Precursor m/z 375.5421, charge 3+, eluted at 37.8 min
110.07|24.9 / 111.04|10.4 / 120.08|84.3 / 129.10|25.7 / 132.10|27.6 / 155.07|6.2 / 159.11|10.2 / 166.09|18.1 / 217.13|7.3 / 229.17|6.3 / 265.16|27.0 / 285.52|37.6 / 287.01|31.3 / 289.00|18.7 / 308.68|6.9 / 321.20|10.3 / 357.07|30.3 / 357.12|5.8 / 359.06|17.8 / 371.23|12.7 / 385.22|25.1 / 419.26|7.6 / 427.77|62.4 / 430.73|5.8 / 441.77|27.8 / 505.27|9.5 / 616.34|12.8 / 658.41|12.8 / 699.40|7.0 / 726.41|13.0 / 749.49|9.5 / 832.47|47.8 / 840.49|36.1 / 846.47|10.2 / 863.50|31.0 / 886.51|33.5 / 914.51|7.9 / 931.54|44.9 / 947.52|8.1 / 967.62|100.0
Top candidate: HRHGKPFVF [0.90]
Chemical formula: C54H77N17O10
Theoretical neutral mass: 1123.6039 Da
Explained intensity: 16%
Bonds covered: 3 of 8
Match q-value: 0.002
Source protein: Interleukin-1 receptor-associated kinase-like 2 (IRAK2, O43187)
Location: 228-236
Protein's organism: Homo sapiens
Precursor neutral mass: 1123.604 Da
Order taken from the database: H1-K5, P6-F7
Labelled peaks:
| m/z | ion |
|---|---|
| 110.07 | imm(H) |
| 120.08 | imm(F) |
| 166.09 | y(1)+ |
| 308.68 | b(5)++ |
| 430.73 | b(7)++ |
| 616.34 | b(5)+ |

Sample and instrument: Origin (species): Homo sapiens. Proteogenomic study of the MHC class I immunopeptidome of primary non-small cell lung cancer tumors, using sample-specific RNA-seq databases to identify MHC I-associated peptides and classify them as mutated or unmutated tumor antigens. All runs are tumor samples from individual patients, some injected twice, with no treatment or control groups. Protease digestion: not performed. Recorded on orbitrap.